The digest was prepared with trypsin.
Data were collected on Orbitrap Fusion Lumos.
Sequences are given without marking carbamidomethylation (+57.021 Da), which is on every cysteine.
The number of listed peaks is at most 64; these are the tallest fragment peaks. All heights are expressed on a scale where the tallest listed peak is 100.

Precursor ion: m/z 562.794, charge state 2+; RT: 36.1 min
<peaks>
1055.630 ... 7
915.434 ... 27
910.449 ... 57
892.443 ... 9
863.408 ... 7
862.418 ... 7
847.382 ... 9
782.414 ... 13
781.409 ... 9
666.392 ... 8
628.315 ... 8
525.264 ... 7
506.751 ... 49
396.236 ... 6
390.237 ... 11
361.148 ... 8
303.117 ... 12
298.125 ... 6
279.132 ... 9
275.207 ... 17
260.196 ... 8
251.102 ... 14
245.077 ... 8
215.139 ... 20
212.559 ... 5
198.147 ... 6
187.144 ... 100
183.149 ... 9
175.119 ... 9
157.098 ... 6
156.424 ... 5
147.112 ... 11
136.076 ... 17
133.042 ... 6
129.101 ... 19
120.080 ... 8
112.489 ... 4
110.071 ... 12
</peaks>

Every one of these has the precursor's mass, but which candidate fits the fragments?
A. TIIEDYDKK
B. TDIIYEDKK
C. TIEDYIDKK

C, which is TIEDYIDKK. b and y ion matches: 5 for A, 3 for B and 7 for C.

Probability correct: 0.99
Labelled peaks:
y1: 147.112
y2: 275.207
y3: 390.237
y5: 666.392
y6: 781.409
y7: 910.449
b2: 215.139
y1-H2O: 129.101
y7-H2O: 892.443
a2: 187.144
internal-ED: 245.077
imm. Y: 136.076